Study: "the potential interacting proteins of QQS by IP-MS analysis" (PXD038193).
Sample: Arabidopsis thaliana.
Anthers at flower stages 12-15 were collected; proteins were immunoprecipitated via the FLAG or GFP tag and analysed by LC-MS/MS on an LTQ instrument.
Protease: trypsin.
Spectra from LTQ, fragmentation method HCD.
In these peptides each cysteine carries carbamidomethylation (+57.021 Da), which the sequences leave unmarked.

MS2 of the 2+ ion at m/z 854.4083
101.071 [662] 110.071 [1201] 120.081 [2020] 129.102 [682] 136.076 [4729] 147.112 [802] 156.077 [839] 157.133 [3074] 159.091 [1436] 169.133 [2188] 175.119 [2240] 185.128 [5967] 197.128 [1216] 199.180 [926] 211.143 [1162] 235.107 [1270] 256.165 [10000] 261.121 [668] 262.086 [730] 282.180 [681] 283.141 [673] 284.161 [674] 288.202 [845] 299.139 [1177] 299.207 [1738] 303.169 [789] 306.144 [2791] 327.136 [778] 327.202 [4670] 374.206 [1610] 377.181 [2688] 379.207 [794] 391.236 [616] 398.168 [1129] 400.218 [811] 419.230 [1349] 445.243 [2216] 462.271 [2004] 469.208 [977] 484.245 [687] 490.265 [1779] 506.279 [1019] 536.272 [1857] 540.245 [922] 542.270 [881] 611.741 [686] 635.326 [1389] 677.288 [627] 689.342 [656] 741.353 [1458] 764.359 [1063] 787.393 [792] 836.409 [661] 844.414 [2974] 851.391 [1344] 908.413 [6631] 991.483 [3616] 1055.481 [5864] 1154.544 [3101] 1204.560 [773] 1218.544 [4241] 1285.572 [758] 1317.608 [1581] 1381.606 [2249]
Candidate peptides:
  ALAAYYFGSEEAM(+15.99)IR (confidence 99%)
Calculated mass: 1706.7974 Da
Precursor error: +2.7 ppm
Cleavages seen: 11 of 14
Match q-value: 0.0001
Residues whose order the peaks leave open: A1-L2, A12-M13
What each peak is:
101.071 [662](?) 110.071 [1201](?) 120.081 [2020](imm. F) 129.102 [682](?) 136.076 [4729](imm. Y) 147.112 [802](?) 156.077 [839](?) 157.133 [3074](a2) 159.091 [1436](?) 169.133 [2188](?) 175.119 [2240](y1) 185.128 [5967](b2) 197.128 [1216](?) 199.180 [926](?) 211.143 [1162](?) 235.107 [1270](int(AY)) 256.165 [10000](b3) 261.121 [668](?) 262.086 [730](?) 282.180 [681](?) 283.141 [673](?) 284.161 [674](?) 288.202 [845](y2) 299.139 [1177](int(YY-CO)) 299.207 [1738](a4) 303.169 [789](?) 306.144 [2791](int(AAY)) 327.136 [778](int(YY)) 327.202 [4670](b4) 374.206 [1610](?) 377.181 [2688](?) 379.207 [794](?) 391.236 [616](?) 398.168 [1129](int(AYY)) 400.218 [811](?) 419.230 [1349](int(LAAY)) 445.243 [2216](?) 462.271 [2004](a5) 469.208 [977](int(AAYY)) 484.245 [687](?) 490.265 [1779](b5) 506.279 [1019](y4) 536.272 [1857](?) 540.245 [922](?) 542.270 [881](?) 611.741 [686](?) 635.326 [1389](?) 677.288 [627](?) 689.342 [656](?) 741.353 [1458](?) 764.359 [1063](y6) 787.393 [792](y7-CH4SO) 836.409 [661](?) 844.414 [2974](y8-CH4SO) 851.391 [1344](y7) 908.413 [6631](y8) 991.483 [3616](y9-CH4SO) 1055.481 [5864](y9) 1154.544 [3101](y10-CH4SO) 1204.560 [773](?) 1218.544 [4241](y10) 1285.572 [758](?) 1317.608 [1581](y11-CH4SO) 1381.606 [2249](y11)